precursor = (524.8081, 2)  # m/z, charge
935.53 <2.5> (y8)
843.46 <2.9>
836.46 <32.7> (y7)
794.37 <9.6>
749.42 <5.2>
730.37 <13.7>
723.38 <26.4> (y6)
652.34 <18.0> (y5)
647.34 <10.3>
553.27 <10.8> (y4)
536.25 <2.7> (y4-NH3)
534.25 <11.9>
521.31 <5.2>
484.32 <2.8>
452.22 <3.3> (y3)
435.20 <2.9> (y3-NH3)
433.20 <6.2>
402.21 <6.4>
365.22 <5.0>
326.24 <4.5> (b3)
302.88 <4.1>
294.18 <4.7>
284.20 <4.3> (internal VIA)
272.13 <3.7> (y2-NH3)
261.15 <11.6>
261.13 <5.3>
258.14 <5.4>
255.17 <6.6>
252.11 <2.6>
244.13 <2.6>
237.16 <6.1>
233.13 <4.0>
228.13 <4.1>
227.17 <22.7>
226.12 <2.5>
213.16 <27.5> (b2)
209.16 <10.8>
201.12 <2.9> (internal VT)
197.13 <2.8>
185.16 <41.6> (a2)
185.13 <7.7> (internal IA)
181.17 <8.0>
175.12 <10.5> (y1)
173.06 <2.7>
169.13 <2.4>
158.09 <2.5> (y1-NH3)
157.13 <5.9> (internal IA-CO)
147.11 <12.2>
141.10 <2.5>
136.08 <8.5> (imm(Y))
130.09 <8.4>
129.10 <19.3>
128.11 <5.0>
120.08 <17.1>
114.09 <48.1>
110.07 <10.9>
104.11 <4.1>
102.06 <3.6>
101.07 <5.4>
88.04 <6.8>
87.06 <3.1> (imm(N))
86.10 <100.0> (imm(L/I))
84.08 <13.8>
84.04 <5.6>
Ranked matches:
1. IVIAVTYNR (99%)
PTMs: none; Molecular formula: C48H81N13O13; Precursor mass error: -5.7 ppm; Cleavages seen: 7 of 8; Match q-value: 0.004; Organism: Mus musculus; Observed mass: 1047.602 Da; Peptide ends: one end was not made by the enzyme; Order taken from the database: Y7-N8

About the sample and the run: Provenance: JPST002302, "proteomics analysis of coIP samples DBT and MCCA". The sample under study is from Mus musculus. Protease for the digest: trypsin. Instrument: Q Exactive, HCD.